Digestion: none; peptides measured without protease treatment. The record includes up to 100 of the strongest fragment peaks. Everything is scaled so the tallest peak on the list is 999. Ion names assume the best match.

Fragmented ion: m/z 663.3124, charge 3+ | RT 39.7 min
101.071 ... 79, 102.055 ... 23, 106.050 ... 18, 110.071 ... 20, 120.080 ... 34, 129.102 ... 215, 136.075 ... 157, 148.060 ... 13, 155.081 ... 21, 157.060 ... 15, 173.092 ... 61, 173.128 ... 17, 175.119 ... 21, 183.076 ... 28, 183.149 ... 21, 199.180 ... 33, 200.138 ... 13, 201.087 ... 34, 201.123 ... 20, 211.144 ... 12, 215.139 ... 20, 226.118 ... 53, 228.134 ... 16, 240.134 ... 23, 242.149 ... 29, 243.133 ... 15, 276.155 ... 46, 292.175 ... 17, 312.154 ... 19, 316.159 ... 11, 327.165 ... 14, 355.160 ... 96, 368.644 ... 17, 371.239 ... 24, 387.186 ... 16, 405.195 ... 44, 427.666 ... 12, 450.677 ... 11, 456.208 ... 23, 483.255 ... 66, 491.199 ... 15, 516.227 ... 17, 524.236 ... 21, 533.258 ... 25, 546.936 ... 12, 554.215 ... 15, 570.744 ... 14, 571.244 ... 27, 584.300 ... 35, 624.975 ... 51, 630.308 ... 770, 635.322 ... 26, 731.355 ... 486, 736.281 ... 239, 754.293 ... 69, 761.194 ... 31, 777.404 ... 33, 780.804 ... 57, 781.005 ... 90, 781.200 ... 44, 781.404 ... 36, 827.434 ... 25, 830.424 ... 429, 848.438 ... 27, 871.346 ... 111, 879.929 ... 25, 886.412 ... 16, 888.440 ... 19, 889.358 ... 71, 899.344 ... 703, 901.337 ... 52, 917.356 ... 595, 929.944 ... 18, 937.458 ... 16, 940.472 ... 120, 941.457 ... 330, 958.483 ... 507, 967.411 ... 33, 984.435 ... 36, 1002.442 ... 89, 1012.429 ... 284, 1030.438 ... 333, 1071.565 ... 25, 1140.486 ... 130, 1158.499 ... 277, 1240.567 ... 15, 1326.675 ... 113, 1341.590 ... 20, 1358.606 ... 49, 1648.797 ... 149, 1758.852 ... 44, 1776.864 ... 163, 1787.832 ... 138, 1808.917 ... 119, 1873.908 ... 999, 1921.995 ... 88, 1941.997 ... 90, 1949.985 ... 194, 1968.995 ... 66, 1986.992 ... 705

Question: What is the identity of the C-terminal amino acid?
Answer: The residue is glutamate (E).

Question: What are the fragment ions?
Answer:
630.308: y5
899.344: b9-H2O
917.356: b9
958.483: y8
731.355: y6
830.424: y7
1030.438: b10
941.457: y8-NH3
1012.429: b10-H2O
1158.499: b11
736.281: b8-H2O
136.075: immonium Y
1787.832: y16
1140.486: b11-H2O
940.472: y8-H2O
355.160: internal PQE
1002.442: a10
101.071: immonium Q
889.358: a9
754.293: b8
483.255: internal PQEK
173.092: a2
226.118: internal PQ
1358.606: b13
276.155: y2
405.195: y3
201.087: b2
242.149: internal IQ
183.076: b2-H2O
571.244: b11-NH3(2+)
1071.565: y9
533.258: y4
102.055: a1
456.208: internal TPQE
1341.590: b13-NH3
201.123: internal VT
110.071: immonium H
929.944: y17(2+)
173.128: internal VT-CO
516.227: y4-NH3
368.644: b8-H2O(2+)
387.186: y3-H2O
228.134: internal QV
491.199: b6-H2O
327.165: internal TPQ
570.744: b11-H2O(2+)
148.060: y1
200.138: internal QV-CO

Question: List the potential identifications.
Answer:
1) EAGGGHMNYIQVTPQEKE, 99%